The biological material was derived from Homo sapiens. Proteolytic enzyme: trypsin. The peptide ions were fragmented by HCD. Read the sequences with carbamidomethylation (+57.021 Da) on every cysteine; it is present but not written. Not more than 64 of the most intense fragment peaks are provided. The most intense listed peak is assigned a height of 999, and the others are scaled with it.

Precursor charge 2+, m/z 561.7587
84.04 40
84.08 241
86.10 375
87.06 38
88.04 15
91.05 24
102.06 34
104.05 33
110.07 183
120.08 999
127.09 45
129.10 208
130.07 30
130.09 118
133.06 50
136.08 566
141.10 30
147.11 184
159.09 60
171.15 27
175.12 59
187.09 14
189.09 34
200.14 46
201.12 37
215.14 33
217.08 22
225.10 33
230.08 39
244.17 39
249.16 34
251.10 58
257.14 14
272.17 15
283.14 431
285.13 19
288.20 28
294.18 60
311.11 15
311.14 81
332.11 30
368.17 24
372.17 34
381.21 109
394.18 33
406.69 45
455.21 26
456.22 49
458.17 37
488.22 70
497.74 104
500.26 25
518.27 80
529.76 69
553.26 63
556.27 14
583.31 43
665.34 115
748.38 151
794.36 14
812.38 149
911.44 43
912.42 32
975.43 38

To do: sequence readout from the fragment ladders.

The precursor m/z of 561.7587 at charge 2+ translates to a neutral mass of 1121.503 Da.

y series read C-terminus first; origin at water plus a proton (19.018):
y1 147.11: +128.09 = K
y2 294.18: +147.07 = F
y3 381.21: +87.03 = S
y4 518.27: +137.06 = H
y5 665.34: +147.07 = F
y6 812.38: +147.04 = M(+15.99)
y7 975.43: +163.05 = Y
Intact peptide (MH+) less the final y ion: 147.08 = F

Reading from the N-terminal end, the b series starts at a proton (1.007):
b2 311.14: +310.13 = a gap that could be F + Y
b3 458.17: +147.03 = M(+15.99)

Sequence matched: FYM(ox)FHSFK (theoretical mass 1121.500 Da).

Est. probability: 99%
Ions assigned: K-17 immonium = 84.08, M immonium = 104.05, H immonium = 110.07, F immonium = 120.08, y1-18 = 129.10, y1-17 = 130.09, Y immonium = 136.08, y1 = 147.11, int(HS) = 225.10, int(FH-28) = 257.14, a2 = 283.14, int(FH) = 285.13, y2 = 294.18, int(YM(ox)) = 311.11, b2 = 311.14, int(FHS) = 372.17, y3 = 381.21, b3-64 = 394.18, y6^2+ = 406.69, y7-64^2+ = 456.22, b3 = 458.17, y7^2+ = 488.22, y4-18 = 500.26, y4 = 518.27, parent-64^2+ = 529.76, y5 = 665.34, y6-64 = 748.38, y6-18 = 794.36, y6 = 812.38, y7-64 = 911.44, y7 = 975.43